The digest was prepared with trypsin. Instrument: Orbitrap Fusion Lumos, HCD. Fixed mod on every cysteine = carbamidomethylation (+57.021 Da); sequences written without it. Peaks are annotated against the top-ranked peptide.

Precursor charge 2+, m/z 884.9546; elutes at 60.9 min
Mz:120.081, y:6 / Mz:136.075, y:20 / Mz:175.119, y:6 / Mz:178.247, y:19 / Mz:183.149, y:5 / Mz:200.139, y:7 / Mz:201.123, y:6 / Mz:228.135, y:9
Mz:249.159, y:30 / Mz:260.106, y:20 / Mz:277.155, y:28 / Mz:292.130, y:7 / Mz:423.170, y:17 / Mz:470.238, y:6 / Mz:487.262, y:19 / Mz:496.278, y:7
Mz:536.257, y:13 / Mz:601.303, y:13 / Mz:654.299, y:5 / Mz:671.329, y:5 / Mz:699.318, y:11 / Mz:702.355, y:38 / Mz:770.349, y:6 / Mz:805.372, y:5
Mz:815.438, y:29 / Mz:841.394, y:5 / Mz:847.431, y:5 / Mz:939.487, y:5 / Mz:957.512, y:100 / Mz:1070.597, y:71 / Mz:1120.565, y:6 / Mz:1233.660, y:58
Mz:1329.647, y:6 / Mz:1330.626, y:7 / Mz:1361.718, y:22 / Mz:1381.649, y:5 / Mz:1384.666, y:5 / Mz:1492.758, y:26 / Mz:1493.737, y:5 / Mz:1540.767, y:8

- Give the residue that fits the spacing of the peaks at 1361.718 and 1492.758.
  Gap 131.040: methionine (M), residue mass 131.040.

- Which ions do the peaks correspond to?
  136.075 imm. Y | 175.119 y1 | 249.159 a2 | 260.106 int(MQ) | 277.155 b2 | 292.130 int(QY) | 423.170 int(MQY) | 470.238 y4-17 | 487.262 y4 | 536.257 b4 | 601.303 y5 | 699.318 b5 | 702.355 y6 | 815.438 y7 | 957.512 y9 | 1070.597 y10 | 1233.660 y11 | 1361.718 y12 | 1492.758 y13

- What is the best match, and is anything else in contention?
  YIMQYIAAITNPSQR, near certain

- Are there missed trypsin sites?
  Zero missed sites.

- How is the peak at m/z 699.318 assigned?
  Ion: b5. m/z: 699.318. Corresponds to the first 5 residues (YIMQY), charge 1+.

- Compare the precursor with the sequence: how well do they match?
  Expected m/z 884.9562; deviation -1.8 ppm.